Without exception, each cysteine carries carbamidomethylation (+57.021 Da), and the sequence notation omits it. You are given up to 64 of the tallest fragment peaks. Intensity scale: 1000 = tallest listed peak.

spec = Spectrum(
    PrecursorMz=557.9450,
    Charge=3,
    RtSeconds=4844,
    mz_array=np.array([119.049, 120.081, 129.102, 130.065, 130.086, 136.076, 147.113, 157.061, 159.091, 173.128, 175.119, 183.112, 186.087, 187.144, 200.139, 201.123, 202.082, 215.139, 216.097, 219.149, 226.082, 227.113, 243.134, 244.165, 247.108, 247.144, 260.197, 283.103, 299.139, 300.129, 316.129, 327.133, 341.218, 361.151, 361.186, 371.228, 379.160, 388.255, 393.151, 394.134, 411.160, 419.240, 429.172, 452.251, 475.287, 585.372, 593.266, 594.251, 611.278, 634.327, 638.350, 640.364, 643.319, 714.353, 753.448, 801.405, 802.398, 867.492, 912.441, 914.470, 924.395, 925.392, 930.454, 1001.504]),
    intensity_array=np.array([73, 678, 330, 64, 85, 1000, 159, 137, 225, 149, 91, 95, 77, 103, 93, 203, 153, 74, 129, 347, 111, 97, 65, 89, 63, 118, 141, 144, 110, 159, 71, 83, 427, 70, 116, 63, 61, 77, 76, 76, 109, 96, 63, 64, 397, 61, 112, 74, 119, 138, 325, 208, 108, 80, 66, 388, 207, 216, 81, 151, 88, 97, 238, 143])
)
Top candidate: ENGQVTIEYYSQLK (prob. 99%)
Mods: none
Calculated mass: 1670.8152 Da
Error: -1.2 ppm
Bond coverage: 7 of 13
Peak labels:
imm. Y 136.076
y4 475.287
y1-H2O 129.102
y5 638.350
y7 930.454
y1 147.113
NGQ internal 300.129
b3-H2O 283.103
y2 260.197
a2 216.097
b6-H2O 611.278
b2-H2O 226.082
b4-H2O 411.160
y1-NH3 130.086
y7-H2O 912.441
y3 388.255
YSQ-H2O internal 361.151
b4 429.172
y3-NH3 371.228
YSQ internal 379.160
Likely interfering peptide: ISLSATGFYR, charge 2, m/z 557.80; its peaks: y1 175.119, b2 201.123, y5 643.319, y6 714.353, y8 914.470, y9 1001.504

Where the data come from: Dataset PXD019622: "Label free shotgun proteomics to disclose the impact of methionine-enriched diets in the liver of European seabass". Organism(s): Dicentrarchus labrax. Sample conditions: material: liver; time: 85 days of feeding. The peptides come from proteins digested with trypsin. What were the spectra measured on? Q Exactive.